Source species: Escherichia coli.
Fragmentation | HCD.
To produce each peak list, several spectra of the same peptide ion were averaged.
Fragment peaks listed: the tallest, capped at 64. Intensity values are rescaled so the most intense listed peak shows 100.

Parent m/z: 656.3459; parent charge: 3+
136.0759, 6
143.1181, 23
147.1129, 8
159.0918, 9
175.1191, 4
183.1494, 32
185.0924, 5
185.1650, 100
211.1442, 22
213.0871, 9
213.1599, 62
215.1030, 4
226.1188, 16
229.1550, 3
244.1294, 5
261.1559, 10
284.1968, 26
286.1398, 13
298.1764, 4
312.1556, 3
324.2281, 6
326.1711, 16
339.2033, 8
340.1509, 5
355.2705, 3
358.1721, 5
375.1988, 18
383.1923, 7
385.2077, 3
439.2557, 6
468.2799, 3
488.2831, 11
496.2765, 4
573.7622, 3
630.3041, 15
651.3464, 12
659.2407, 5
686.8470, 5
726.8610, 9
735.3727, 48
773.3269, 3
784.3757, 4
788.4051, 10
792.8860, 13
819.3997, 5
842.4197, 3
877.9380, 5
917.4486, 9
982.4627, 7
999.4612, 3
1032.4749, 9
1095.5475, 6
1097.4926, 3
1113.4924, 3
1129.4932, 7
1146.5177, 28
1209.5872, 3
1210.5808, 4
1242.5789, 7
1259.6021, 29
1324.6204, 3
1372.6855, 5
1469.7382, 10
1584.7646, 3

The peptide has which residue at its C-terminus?
Lysine, written K.

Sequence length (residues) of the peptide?
It has 17 residues.

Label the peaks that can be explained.
y1: 147.11
y2: 261.16
y3: 375.20
y4: 488.28
y5: 651.35
y6: 788.41
y7: 917.45
y8: 1032.47
y9: 1146.52
y9++: 573.76
y10: 1259.60
y10++: 630.30
y11: 1372.69
y11++: 686.85
y12: 1469.74
y12++: 735.37
y13: 1584.76
y13++: 792.89
y14++: 842.42
y15++: 877.94
b2: 213.16
b3: 284.20
y2-NH3: 244.13
y3-NH3: 358.17
y9-NH3: 1129.49
y10-NH3: 1242.58
y12-NH3++: 726.86
y13-NH3++: 784.38
a2: 185.17
int(PI-CO): 183.15
int(DP-CO): 185.09
int(PI): 211.14
int(DP): 213.09
int(VD): 215.10
int(AVD): 286.14
int(VDP): 312.16
int(PIL): 324.23
int(DPI): 326.17
int(AVDP): 383.19
int(VAVD): 385.21
int(DPIL): 439.26
imm. Y: 136.08

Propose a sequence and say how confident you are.
IVAVDPILNDEHYINNK, probability 99%

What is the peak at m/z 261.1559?
At m/z 261.1559: y2, corresponding to the last 2 residues (NK), charge 1+.

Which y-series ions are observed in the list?
y1, y2, y3, y4, y5, y6, y7, y8, y9, y10, y11, y12, y13, y14 and y15.